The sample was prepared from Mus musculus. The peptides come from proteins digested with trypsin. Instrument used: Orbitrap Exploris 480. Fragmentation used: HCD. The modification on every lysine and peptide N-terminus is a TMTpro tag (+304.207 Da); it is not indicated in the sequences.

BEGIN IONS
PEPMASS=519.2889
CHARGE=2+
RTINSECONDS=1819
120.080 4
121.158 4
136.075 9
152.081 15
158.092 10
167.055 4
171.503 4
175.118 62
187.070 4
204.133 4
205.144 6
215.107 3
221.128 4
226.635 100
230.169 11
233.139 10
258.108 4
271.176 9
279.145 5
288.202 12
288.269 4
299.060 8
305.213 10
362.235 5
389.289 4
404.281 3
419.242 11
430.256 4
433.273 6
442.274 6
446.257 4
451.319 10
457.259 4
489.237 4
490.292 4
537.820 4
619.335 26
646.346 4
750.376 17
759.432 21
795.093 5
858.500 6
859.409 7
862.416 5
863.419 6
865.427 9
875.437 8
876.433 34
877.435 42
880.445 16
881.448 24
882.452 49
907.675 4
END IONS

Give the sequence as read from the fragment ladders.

At charge 2+, a precursor m/z of 519.2889 gives a neutral mass of 1036.563 Da.

y ladder from the C-terminus, baseline water + proton = 19.018:
y1 175.118: +156.100 = R
y2 288.202: +113.084 = L/I
y3 419.242: +131.040 = M
Step from the last y ion to MH+: 618.33 = a gap that may be Q + W, after taking off the terminal +304.21 (this step gives no order)

The b ladder begins at 1.007 (a proton) and is read from the N-terminus:
b1 362.235: +361.228 = G with the terminal +304.21
b2 433.273: +71.038 = A
b3 490.292: +57.019 = G
b4 619.335: +129.043 = E
b5 750.376: +131.041 = M
Last b ion to MH+ minus water: 269.18 = a gap that may be L/I + R (this step gives no order)

For the matched peptide, GAGEMLR, the calculated mass is 1036.566 Da. The steps do not tell L from I, so the letters chosen there are not shown by the ladders.

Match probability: 0.99
Ions assigned:
y1-17 158.09
y1 175.12
internal AGE 258.11
y2-17 271.18
y2 288.20
whole tag 305.21
b1 362.24
y3 419.24
b2 433.27
b3 490.29
b4 619.34
b5 750.38